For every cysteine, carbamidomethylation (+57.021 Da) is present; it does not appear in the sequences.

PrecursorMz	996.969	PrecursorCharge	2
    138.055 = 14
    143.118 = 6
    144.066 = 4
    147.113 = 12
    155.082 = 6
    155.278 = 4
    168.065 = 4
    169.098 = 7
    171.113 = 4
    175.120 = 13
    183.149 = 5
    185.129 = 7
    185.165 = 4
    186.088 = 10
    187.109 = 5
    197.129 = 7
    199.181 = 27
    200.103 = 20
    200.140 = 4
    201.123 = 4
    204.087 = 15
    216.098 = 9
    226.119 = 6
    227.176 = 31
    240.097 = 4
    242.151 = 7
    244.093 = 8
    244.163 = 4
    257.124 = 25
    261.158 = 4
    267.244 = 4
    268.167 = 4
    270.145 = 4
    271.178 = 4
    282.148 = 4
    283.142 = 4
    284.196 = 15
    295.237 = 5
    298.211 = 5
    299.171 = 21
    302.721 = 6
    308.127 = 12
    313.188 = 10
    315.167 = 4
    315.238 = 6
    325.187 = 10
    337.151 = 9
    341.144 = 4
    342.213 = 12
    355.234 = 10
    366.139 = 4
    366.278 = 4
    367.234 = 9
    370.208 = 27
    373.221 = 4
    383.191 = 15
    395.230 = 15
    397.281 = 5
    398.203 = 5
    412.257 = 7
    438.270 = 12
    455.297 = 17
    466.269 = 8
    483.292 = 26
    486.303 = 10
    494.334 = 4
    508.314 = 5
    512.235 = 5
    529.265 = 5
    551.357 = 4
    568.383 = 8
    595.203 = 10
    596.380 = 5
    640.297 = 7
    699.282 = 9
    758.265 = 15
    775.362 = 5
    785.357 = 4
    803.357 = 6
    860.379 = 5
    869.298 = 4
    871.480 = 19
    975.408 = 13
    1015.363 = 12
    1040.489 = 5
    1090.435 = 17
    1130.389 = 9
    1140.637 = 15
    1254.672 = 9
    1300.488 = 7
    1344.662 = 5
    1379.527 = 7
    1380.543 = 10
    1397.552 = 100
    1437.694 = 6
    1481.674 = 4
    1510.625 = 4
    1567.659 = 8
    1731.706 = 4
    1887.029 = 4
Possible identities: unknown

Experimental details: Organisms in this study: Caenorhabditis elegans and Homo sapiens. The proteins underwent trypsin digestion. The instrument in this experiment was Q Exactive HF; ions were fragmented by HCD.